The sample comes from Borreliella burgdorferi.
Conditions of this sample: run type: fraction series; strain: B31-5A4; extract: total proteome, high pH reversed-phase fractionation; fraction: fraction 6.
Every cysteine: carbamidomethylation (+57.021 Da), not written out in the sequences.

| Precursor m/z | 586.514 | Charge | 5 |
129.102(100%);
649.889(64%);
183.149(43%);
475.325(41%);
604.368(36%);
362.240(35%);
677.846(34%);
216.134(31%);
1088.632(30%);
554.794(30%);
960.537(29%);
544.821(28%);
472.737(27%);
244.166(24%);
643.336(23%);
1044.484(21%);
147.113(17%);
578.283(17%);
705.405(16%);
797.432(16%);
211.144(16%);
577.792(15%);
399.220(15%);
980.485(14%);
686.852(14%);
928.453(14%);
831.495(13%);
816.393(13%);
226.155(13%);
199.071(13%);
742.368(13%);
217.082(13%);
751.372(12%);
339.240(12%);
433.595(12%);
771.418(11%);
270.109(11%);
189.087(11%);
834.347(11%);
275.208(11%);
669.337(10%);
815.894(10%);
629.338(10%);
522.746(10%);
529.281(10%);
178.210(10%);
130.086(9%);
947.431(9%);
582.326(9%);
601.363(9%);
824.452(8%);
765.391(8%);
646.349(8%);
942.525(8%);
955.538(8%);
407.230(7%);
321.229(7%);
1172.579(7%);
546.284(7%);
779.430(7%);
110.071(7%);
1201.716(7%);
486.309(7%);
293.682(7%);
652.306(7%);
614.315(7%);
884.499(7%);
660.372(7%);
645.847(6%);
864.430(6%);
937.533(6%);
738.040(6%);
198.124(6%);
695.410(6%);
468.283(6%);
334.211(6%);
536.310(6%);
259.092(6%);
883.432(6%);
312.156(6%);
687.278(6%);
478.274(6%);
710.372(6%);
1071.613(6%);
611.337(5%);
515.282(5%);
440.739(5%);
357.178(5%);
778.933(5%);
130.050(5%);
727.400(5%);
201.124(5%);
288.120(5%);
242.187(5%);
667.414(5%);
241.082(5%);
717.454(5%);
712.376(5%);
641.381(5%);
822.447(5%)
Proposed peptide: KPLFSSHM(ox)LDLSEEPIKENIEISKK
Certainty: 0.99
Monoisotopic mass: 2927.5314 Da
Cleavages seen: 22 of 24
Precursor neutral mass: 2927.534 Da
Order not fixed by the main ion series: K1-P2
Annotation: 110.07: immonium H | 129.10: y1-H2O | 130.09: y1-NH3 | 147.11: y1 | 183.15: internal-PL-CO | 189.09: internal-SE-CO | 198.12: internal-SK-H2O | 199.07: internal-SE-H2O | 201.12: internal-LS | 211.14: internal-PL | 216.13: internal-SK | 217.08: internal-SE | 226.16: b2 | 241.08: internal-EE-H2O | 242.19: internal-IK | 259.09: internal-EE | 275.21: y2 | 293.68: y5-H2O++ | 321.23: b3-H2O | 339.24: b3 | 357.18: internal-ENI | 362.24: y3 | 399.22: b7++ | 433.60: y11+++ | 468.28: internal-EPIK | 472.74: b8++ | 475.33: y4 | 486.31: b4 | 529.28: b9++ | 536.31: y9-NH3++ | 544.82: y9++ | 577.79: b10-H2O++ | 578.28: b10-NH3++ | 582.33: internal-PIKEN | 601.36: y10++ | 604.37: y5 | 614.32: b16+++ | 641.38: y11-NH3++ | 643.34: b11++ | 649.89: y11++ | 660.37: b6 | 669.34: internal-PLFSSH | 677.85: b12-H2O++ | 686.85: b12++ | 695.41: internal-PIKENI | 705.41: y12-H2O++ | 717.45: y6 | 738.04: b19+++ | 742.37: b13-H2O++ | 751.37: b13++ | 778.93: y13++ | 779.43: y13++ M+1 | 797.43: b7 | 815.89: b14++ | 816.39: b14++ M+1 | 822.45: y14++ | 831.50: y7 | 942.53: y8-H2O | 960.54: y8 | 1071.61: y9-NH3 | 1088.63: y9 | 1172.58: b10 | 1201.72: y10